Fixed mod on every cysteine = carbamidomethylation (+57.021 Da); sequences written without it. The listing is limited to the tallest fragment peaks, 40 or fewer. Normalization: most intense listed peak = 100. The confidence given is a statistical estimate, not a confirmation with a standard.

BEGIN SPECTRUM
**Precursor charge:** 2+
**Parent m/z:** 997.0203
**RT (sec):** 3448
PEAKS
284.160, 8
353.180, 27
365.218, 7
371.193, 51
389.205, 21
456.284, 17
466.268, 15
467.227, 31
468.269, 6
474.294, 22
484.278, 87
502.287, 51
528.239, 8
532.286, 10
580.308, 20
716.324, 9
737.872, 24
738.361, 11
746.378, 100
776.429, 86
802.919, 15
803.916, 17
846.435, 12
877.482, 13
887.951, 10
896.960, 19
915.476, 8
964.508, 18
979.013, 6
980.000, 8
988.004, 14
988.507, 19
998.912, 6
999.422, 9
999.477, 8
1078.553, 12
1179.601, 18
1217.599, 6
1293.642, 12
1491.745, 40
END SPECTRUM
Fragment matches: [(467.227, "y(3) +EYR"), (580.308, "y(4) +I"), (776.429, "y(6) +PV"), (877.482, "y(7) +T"), (964.508, "y(8) +S"), (1078.553, "y(9) +N"), (1179.601, "y(10) +T"), (1293.642, "y(11) +N"), (1491.745, "y(13) +PT"), (746.378, "y(13) 2+"), (802.919, "y(14) 2+ +L"), (846.435, "y(15) 2+ +S"), (896.960, "y(16) 2+ +T"), (389.205, "b(4)"), (502.287, "b(5) +L"), (915.476, "b(9)"), (1217.599, "b(12) +NST"), (737.872, "y(13)-NH3 2+"), (887.951, "y(16)-H2O 2+"), (284.160, "b(3)-H2O"), (371.193, "b(4)-H2O"), (484.278, "b(5)-H2O"), (474.294, "a(5)"), (988.004, "precursor-H2O 2+"), (988.507, "precursor-NH3 2+"), (528.239, "PTNTN internal")]
ID: SITSLPTNTNSTPVIEYR
How sure: 0.99
Other contenders: none
Mods: none; Theoretical neutral mass: 1992.0164 Da; Matched intensity: 82%; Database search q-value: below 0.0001; Protein match: Activator of Hsp90 ATPase AHSA1-like N-terminal domain-containing protein (B3G4L0); Precursor neutral mass: 1992.026 Da; Residues the ladder does not order: S1-I2, P6-T7, P13-V14, E16-R18

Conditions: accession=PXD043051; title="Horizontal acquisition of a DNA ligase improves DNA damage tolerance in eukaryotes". Sample from Adineta vaga. Bdelloid rotifer Adineta vaga was exposed to X-ray radiation and its soluble proteome was compared with non-irradiated animals at several times after irradiation. The aim was to find proteins induced by ionizing radiation, such as a horizontally acquired DNA ligase. The sample: material: whole animal soluble protein extract. Proteolysis was carried out with trypsin. The experiment used timsTOF Pro as its mass spectrometer.